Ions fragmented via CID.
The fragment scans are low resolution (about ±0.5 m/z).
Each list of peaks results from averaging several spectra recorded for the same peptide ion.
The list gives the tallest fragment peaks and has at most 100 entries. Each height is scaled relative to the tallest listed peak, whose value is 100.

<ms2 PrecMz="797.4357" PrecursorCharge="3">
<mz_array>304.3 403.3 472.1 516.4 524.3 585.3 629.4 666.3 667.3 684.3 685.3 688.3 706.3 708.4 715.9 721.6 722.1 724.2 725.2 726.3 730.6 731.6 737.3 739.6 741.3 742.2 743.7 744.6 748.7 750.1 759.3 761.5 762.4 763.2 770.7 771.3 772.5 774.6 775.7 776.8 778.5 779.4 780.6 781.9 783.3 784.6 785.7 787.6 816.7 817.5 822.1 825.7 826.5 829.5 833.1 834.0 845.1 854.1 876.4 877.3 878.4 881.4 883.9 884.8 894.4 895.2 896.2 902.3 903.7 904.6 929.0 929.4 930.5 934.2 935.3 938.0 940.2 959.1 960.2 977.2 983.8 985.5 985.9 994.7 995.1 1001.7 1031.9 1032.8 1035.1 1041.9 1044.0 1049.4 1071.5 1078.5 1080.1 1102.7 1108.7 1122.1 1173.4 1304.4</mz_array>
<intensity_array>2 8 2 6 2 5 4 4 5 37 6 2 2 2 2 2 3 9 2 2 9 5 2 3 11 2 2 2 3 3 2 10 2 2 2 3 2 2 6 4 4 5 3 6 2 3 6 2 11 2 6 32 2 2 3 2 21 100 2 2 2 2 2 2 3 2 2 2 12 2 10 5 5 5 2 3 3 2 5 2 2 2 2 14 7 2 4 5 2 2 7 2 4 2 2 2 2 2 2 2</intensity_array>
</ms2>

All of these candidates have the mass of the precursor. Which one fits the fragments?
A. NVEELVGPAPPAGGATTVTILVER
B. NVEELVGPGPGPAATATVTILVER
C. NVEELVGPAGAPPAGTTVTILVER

B fits best.

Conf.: 99%
Assigned peaks:
mz,ion
403.3,y3
516.4,y4
585.3,b5
629.4,y5
667.3,b6-17
684.3,b6
685.3,b6 iso1
724.2,b7-17
725.2,b7-17 iso1
730.6,y6
731.6,y6 iso1
741.3,b7
742.2,b7 iso1
816.7,y17-18^2
825.7,y17^2
829.5,y7
845.1,y18-18^2
854.1,y18^2
903.7,y19^2
929.0,b20-18^2
930.5,y8
938.0,b20^2
960.2,y20^2
994.7,b21^2
1001.7,y9